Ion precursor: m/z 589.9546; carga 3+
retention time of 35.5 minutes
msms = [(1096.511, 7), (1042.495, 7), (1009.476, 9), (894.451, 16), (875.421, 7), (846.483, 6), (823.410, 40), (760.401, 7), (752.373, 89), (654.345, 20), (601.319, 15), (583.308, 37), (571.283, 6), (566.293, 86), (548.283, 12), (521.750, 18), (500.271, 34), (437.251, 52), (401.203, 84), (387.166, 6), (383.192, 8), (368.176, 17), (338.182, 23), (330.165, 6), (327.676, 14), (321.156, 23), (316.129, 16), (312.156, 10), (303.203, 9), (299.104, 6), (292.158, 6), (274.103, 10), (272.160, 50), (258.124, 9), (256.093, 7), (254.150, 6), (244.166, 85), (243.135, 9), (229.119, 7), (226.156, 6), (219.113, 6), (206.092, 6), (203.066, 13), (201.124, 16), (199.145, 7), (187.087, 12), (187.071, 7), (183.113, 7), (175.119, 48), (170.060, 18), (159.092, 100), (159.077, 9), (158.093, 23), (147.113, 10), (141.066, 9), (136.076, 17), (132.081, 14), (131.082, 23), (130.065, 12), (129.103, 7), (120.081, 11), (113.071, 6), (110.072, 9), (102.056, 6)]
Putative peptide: (cam)-TIEVTASDAAWEVYR - high
Modifications: carbamidomethylation on the N-terminus; Mass error: -3.1 ppm; Matched intensity: 83%; Neutral mass: 1766.842 Da
Peak assignments: 102.056 Imm-E, 131.082 a1, 136.076 Imm-Y, 158.093 y1-NH3, 159.077 b1, 159.092 Imm-W, 175.119 y1, 183.113 VT-H2O internal, 187.071 DA internal, 201.124 VT internal, 203.066 SD internal, 229.119 EV internal, 243.135 IE internal, 244.166 a2, 254.150 b2-H2O, 256.093 ASD-H2O internal, 258.124 AW internal, 272.160 b2, 274.103 ASD internal, 312.156 EVT-H2O internal, 316.129 WE internal, 321.156 y2-NH3, 330.165 EVT internal, 338.182 y2, 368.176 y5-NH3²⁺, 383.192 b3-H2O, 387.166 AWE internal, 401.203 b3, 437.251 y3, 500.271 b4, 548.283 y4-H2O, 566.293 y4, 583.308 b5-H2O, 601.319 b5, 654.345 b6-H2O, 752.373 y5, 823.410 y6, 894.451 y7, 1009.476 y8, 1096.511 y9

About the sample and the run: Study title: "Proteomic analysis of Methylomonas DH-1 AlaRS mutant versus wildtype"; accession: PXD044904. organism=Methylomonas sp. Sample conditions: strain: DH-1; material: cells; medium: nitrate mineral salts medium with 20% methane. Enzyme used for proteolysis: trypsin. Acquisition: HCD on Q Exactive Plus.